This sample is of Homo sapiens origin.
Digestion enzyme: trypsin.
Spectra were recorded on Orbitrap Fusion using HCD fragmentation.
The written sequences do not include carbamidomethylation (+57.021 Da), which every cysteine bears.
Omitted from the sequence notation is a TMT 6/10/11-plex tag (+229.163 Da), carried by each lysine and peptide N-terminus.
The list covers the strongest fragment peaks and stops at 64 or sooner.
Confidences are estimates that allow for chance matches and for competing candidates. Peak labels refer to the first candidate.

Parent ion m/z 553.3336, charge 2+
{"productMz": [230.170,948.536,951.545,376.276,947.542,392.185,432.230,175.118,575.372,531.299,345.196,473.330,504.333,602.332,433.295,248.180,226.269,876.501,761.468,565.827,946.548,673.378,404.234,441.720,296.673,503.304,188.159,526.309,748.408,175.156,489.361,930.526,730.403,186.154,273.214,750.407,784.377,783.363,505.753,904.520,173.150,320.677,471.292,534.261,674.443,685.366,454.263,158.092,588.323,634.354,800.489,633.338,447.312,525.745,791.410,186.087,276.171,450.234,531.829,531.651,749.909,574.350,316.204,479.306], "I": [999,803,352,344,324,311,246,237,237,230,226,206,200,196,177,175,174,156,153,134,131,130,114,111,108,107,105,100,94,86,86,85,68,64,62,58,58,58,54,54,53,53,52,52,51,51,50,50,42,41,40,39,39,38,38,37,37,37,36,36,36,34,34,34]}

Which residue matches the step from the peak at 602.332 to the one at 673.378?
The difference is 71.046, which corresponds to alanine (A), residue mass 71.037.

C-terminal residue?
Lysine (K).

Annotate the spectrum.
230.170 intact tag, 345.196 b1, 376.276 y1, 404.234 a2, 432.230 b2, 433.295 y2, 503.304 a3, 504.333 y3, 531.299 b3, 575.372 y4, 602.332 b4, 673.378 b5, 674.443 y5, 730.403 b6, 761.468 y6

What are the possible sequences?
{"DSVAAGK": "firm, 99%"}